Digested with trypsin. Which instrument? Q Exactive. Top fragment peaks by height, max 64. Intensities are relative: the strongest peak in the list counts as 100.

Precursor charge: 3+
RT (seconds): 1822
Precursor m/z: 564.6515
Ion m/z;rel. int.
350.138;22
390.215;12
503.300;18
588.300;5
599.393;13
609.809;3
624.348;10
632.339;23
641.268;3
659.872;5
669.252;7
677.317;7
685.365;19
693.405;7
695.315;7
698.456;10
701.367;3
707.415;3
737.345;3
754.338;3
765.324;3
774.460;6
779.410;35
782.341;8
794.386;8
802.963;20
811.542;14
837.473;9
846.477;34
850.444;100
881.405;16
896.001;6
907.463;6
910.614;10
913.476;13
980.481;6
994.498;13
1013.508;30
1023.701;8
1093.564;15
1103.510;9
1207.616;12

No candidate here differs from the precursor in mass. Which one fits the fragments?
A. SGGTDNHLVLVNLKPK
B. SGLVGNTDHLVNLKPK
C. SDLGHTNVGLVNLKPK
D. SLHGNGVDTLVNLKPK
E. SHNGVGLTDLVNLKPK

Answer: A
Matched b and y ions per candidate: 13 for A, 9 for B, 8 for C, 8 for D and 8 for E.

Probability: 90%
Ions assigned: 846.477 p++, 802.963 y15++, 881.405 b9, 1093.564 b11, 811.542 y7, 599.393 y5, 994.498 b10, 1207.616 b12, 698.456 y6, 910.614 y8, 782.341 b8, 1023.701 y9, 669.252 b7, 774.460 y14++, 641.268 a7, 765.324 b8-NH3